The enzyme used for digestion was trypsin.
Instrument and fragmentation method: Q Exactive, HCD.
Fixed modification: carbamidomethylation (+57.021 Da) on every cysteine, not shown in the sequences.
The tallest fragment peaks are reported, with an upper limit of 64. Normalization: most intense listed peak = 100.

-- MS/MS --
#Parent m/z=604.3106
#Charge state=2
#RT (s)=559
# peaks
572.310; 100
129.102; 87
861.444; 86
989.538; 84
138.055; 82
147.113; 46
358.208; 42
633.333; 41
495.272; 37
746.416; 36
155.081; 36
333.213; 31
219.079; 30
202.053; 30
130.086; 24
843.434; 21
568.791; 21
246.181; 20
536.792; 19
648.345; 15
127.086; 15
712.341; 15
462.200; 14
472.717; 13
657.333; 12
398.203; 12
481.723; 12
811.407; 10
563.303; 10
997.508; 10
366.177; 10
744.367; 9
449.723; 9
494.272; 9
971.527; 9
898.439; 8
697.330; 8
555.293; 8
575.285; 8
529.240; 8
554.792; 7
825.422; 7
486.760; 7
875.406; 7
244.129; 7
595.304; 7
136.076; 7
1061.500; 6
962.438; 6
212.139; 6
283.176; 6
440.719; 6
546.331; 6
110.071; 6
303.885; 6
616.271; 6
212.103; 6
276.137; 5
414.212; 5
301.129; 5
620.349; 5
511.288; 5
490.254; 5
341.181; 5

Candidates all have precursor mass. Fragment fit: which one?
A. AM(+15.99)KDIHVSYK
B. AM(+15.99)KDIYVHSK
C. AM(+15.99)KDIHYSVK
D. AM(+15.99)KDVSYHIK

C, which is AM(+15.99)KDIHYSVK.

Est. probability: 99%
Fragment assignments:
  110.071 immonium H
  129.102 y1-H2O
  130.086 y1-NH3
  136.076 immonium Y
  147.113 y1
  155.081 b2-CH4SO
  219.079 b2
  244.129 internal KD
  246.181 y2
  276.137 internal M(+15.99)K
  283.176 b3-CH4SO
  301.129 internal HY
  333.213 y3
  366.177 internal DIH
  398.203 b4-CH4SO
  414.212 internal IHY
  462.200 b4
  472.717 b8-H2O²⁺
  481.723 b8²⁺
  486.760 y8-NH3²⁺
  494.272 internal KDIH
  495.272 y8²⁺
  511.288 b5-CH4SO
  529.240 internal DIHY
  536.792 y9-CH4SO²⁺
  568.791 y9²⁺
  572.310 prec-CH4SO²⁺
  575.285 b5
  595.304 prec-H2O²⁺
  633.333 y5
  648.345 b6-CH4SO
  712.341 b6
  746.416 y6
  811.407 b7-CH4SO
  843.434 y7-H2O
  861.444 y7
  875.406 b7
  898.439 b8-CH4SO
  962.438 b8
  971.527 y8-H2O
  989.538 y8
  997.508 b9-CH4SO
  1061.500 b9